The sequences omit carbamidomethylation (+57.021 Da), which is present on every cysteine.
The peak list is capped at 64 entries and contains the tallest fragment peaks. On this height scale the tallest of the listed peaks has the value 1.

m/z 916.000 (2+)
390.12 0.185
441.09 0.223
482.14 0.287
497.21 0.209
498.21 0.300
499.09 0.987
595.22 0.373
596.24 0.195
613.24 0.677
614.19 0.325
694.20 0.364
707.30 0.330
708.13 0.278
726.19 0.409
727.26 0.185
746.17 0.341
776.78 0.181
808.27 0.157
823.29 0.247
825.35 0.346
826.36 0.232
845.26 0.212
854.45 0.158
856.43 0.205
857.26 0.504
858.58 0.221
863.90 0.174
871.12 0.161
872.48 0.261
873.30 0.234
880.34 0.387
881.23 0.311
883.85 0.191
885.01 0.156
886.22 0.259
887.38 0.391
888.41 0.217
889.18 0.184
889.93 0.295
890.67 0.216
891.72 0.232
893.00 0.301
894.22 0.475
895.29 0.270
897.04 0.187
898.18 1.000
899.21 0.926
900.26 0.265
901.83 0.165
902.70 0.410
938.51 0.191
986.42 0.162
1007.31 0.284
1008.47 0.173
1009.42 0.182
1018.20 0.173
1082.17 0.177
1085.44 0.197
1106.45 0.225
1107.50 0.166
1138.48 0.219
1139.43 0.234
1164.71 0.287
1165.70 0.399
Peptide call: FALEIVEALVNEIGADK, 0.50 / AAPAAGGGGGGVAIDVHGLKR, 0.15
More than one peptide fits the precursor and some of the fragments.
Peak labels (top candidate): 390.12 = y4 | 746.17 = y7 | 845.26 = y8 | 986.42 = b9 | 1085.44 = b10

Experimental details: Proteins were proteolysed with trypsin. Frag. method: CID. Fragment masses are of low resolution, good to about 0.5 m/z.